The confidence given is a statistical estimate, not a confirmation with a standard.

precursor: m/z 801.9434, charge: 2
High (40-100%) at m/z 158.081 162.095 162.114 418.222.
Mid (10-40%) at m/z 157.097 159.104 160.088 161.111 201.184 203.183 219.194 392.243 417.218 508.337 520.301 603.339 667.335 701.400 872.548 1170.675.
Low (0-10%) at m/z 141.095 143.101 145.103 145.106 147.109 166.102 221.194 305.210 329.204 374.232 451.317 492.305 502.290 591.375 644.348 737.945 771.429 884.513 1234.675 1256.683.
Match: (+304.21)-SQM(+15.99)PALM(+15.99)GK(+304.21) (strong)
Mods: an iTRAQ 8-plex tag on the N-terminus, oxidation on M3, oxidation on M7 and an iTRAQ 8-plex tag on K9 | Elemental formula: C54[13C]14H119N17[15N]2O20S2 | Calculated monoisotopic mass: 1601.8731 Da | Explained intensity: 19% | Bond coverage: 5 of 8 | Protein: Calmodulin (PHATRDRAFT_30394, B7GAU1) | Residues: 321-329 | Organism: Phaeodactylum tricornutum
Fragment assignments: y1 at 451.317; y2 at 508.337; b1 at 392.243; b2 at 520.301; b3 at 667.335; y3-CH4SO at 591.375; y6-CH4SO at 872.548; b2-H2O at 502.290; b3-CH4SO at 603.339; b5-CH4SO at 771.429; b6-CH4SO at 884.513; a2 at 492.305; intact tag at 305.210

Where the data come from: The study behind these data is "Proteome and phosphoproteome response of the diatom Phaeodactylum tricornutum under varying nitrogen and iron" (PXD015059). The sample analysed here came from Phaeodactylum tricornutum. Sample details: material: cells. Proteins were cut into peptides with trypsin. The data come from LTQ Orbitrap Velos.